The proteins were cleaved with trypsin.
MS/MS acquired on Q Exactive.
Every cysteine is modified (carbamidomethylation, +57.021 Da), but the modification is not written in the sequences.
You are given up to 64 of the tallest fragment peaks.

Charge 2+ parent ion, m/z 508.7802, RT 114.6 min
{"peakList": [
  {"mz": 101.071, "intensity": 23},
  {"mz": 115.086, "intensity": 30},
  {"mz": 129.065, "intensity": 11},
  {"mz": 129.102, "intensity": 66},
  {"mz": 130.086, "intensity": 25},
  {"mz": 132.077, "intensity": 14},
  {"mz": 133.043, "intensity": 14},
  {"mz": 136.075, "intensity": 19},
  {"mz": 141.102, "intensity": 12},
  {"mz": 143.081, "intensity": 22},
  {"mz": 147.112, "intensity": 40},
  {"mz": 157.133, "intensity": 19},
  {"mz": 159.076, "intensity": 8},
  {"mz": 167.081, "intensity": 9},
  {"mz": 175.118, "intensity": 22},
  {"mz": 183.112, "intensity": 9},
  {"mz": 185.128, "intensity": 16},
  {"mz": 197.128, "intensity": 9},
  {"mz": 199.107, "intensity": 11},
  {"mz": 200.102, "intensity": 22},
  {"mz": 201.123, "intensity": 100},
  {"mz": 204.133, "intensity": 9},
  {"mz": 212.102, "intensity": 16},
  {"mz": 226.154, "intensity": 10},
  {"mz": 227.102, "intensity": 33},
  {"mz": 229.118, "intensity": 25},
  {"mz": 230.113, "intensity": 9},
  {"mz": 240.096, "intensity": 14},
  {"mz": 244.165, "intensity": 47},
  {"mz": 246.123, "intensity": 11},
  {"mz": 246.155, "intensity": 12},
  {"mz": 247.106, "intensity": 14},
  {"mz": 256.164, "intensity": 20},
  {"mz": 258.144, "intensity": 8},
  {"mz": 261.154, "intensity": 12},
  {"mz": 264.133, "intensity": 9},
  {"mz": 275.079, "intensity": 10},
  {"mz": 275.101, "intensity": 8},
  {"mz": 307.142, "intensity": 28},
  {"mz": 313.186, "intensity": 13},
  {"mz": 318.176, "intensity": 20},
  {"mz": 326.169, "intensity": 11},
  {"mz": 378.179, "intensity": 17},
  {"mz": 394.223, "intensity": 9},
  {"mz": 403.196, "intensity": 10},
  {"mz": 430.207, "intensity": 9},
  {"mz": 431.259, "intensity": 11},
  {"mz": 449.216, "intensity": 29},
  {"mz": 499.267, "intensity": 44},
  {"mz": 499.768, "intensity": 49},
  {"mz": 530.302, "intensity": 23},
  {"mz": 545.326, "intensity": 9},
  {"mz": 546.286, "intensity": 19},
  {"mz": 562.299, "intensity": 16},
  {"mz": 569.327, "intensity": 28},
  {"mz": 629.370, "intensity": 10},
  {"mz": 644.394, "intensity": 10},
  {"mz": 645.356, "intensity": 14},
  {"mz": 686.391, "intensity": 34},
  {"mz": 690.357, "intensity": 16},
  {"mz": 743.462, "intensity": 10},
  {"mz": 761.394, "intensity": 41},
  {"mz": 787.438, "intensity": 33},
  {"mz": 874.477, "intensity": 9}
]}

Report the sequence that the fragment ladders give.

The neutral mass is 1015.546 Da for the 2+ precursor at m/z 508.7802.

Starting from water plus a proton (19.018), the y series reads from the C-terminus:
y1 147.112: +128.094 = K
y2 307.142: +160.030 = C(+57.02)
y3 378.179: +71.037 = A
y4 449.216: +71.037 = A
y5 562.299: +113.083 = L/I
y6 690.357: +128.058 = Q
y7 761.394: +71.037 = A
y8 874.477: +113.083 = L/I
Mass difference, last y ion to MH+: 142.08 = possibly A + A

Series: b; read from: N-terminus; start: a proton (1.007):
b2 143.081: +142.074 = possibly A + A
b3 256.164: +113.083 = L/I

Combined: <gap 142.074>LAQLAACK. These steps give only the mass of each gap. L stands for leucine or isoleucine, which have the same mass.

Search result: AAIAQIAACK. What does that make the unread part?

The gap of 142.074 is AA, calculated 142.074.
Whole peptide: calculated 1015.548 Da, measured 1015.546.

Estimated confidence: 0.99
Matched peaks: 101.071 = imm Q, 115.086 = a2+, 129.102 = y1-H2O+, 130.086 = y1-NH3+, 133.043 = imm C(cam), 143.081 = b2+, 147.112 = y1+, 256.164 = b3+, 307.142 = y2+, 313.186 = int IAQ, 378.179 = y3+, 449.216 = y4+, 562.299 = y5+, 690.357 = y6+, 761.394 = y7+, 874.477 = y8+